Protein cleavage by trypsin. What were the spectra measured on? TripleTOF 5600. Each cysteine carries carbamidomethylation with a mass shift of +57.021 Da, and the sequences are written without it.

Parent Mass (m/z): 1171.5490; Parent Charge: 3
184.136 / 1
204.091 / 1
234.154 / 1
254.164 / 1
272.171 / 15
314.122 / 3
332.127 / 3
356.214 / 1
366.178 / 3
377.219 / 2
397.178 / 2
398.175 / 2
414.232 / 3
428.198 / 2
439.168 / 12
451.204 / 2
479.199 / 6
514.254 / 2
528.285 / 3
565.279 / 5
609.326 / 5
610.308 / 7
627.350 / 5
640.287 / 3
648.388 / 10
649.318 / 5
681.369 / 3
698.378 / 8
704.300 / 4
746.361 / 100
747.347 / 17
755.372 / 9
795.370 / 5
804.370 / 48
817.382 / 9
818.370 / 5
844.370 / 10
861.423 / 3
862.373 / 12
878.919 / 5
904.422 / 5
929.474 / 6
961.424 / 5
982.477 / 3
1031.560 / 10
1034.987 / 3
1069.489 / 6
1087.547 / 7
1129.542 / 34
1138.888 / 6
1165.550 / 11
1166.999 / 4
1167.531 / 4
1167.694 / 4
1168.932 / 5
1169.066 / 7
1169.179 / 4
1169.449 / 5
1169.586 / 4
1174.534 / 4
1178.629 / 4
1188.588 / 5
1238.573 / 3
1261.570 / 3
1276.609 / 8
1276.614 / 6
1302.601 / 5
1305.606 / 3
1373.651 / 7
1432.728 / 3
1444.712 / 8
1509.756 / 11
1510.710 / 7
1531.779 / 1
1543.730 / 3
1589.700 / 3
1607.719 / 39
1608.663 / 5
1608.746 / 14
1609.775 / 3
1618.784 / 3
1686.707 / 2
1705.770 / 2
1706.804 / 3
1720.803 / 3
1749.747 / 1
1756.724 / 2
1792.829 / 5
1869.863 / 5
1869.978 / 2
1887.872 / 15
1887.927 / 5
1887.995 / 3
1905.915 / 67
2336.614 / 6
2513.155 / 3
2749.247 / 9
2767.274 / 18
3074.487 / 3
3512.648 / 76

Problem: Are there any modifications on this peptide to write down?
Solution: Yes. Modification list: oxidation on M25 and phosphorylation on S35.

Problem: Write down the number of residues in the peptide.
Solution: 37 residues in total.

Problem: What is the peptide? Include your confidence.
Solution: AGATLNVAGSSASTNAASSSSLPSM(ox)FPAGSAPPLS(ph)PR [99%]

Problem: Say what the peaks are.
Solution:
254.164 → y2-H2O
272.171 → y2
332.127 → int(PSM(ox))
414.232 → b5
439.168 → y3
479.199 → int(PSM(ox)F)
528.285 → b6
565.279 → y11 2+
609.326 → b7-H2O
610.308 → b7-NH3
627.350 → b7
648.388 → y6-H3PO4
649.318 → y5
681.369 → b8-NH3
698.378 → b8
746.361 → y6
755.372 → y15-H3PO4 2+
795.370 → y15-H2O 2+
804.370 → y15 2+
817.382 → y7
904.422 → y8
929.474 → b11
982.477 → b12-H2O
1031.560 → y11-H3PO4
1034.987 → y20 2+
1087.547 → b13
1129.542 → y11
1138.888 → precursor-H3PO4 3+
1165.550 → precursor-H2O 3+
1178.629 → y12-H3PO4
1188.588 → b14
1276.609 → y12
1373.651 → b16
1444.712 → b17
1509.756 → y15-H3PO4
1543.730 → y15-CH4SO
1589.700 → y15-H2O
1607.719 → y15
1618.784 → b19
1705.770 → b20
1720.803 → y16
1792.829 → b21
1887.927 → b22-H2O
1905.915 → b22
2513.155 → y25
2749.247 → b31-H2O
2767.274 → b31
3074.487 → b34
3512.648 → precursor

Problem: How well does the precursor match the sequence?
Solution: A theoretical m/z of 1171.5503 puts the error at -1.1 ppm.

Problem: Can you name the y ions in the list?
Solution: y2, y3, y5, y6, y7, y8, y11, y12, y15, y16, y20 and y25.

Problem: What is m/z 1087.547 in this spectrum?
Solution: Ion b13 is the peak at m/z 1087.547: the first 13 residues (AGATLNVAGSSAS), charge 1+.